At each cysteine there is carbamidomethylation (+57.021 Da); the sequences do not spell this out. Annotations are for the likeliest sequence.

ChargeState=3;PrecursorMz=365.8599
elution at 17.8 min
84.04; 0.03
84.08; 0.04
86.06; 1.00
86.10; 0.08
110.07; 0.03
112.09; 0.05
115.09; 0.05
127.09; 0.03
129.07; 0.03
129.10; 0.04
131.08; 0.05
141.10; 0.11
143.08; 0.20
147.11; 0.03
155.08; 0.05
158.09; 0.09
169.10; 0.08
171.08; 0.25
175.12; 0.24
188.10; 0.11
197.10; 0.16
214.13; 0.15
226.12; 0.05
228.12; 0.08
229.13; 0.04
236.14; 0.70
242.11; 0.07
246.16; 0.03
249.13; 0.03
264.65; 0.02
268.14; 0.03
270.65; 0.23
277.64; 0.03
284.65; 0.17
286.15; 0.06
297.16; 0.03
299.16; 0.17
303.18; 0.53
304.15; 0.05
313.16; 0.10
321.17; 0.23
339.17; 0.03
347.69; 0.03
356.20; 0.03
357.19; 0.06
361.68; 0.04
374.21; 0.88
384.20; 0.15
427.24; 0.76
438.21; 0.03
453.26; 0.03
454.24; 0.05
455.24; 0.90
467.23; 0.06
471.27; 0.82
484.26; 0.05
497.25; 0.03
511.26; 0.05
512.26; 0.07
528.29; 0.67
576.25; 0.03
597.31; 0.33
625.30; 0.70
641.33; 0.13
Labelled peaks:
175.12  y1
303.18  y2
374.21  y3
471.27  y4
236.14  y4(2+)
528.29  y5
264.65  y5(2+)
511.26  b5
284.65  b6(2+)
625.30  b7
313.16  b7(2+)
361.68  b8(2+)
158.09  y1-17
286.15  y2-17
356.20  y3-18
357.19  y3-17
453.26  y4-18
454.24  y4-17
304.15  b7-18(2+)
597.31  a7
115.09  internal-AA-28
127.09  internal-GP-28
129.07  internal-AG
141.10  internal-PA-28
143.08  internal-AA
155.08  internal-GP
169.10  internal-PA
226.12  internal-GPA
297.16  internal-PAQ
84.04  immonium Q-17
112.09  immonium R-17
Top hit: RPDAAGGPAQR, 0.75
Precursor neutral mass: 1094.558 Da

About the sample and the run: The sample comes from Mus musculus. The proteins underwent trypsin digestion. The measurements used Q Exactive Plus as the mass spectrometer and HCD for fragmentation.